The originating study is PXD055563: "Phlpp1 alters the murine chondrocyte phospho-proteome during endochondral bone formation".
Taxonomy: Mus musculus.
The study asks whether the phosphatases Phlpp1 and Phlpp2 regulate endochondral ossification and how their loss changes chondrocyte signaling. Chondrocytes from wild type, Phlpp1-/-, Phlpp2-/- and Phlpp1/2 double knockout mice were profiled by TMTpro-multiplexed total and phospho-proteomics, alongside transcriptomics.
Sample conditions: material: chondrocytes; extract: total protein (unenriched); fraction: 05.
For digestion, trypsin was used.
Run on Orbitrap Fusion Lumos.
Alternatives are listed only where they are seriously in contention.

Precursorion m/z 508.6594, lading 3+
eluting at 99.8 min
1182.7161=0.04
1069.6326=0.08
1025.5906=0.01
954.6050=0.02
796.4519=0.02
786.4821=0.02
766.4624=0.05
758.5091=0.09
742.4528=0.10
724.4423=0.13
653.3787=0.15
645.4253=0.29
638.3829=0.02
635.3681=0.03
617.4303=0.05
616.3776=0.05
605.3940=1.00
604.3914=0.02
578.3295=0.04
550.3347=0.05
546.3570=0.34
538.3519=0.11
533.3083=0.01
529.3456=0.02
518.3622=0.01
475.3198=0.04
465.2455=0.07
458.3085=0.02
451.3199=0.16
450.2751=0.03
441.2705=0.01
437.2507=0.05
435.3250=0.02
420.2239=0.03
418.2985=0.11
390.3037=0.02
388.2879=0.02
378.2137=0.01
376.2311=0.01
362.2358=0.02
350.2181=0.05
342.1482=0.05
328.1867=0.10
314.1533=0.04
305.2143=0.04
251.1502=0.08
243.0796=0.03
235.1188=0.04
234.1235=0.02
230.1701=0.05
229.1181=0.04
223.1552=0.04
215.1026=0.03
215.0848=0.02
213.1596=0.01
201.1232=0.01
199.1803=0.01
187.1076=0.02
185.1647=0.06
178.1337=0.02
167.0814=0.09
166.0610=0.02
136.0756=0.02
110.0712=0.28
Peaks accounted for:
451.3199 → y1
538.3519 → y2
653.3787 → y3
766.4624 → y4
418.2985 → b1
546.3570 → b2
645.4253 → b3
758.5091 → b4
635.3681 → y3-H2O
390.3037 → a1
518.3622 → a2
617.4303 → a3
441.2705 → int(VLID)
305.2143 → intact tag
Best match: [+304.2071]-LQVLIDSK[+304.2071] (99%)
Mass error: -1.1 ppm
Share of listed intensity explained: 32%
Bonds covered: 7 of 7
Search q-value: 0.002
Protein's organism: Mus musculus
Precursor neutral mass: 1522.956 Da
Stretches of unproven order: none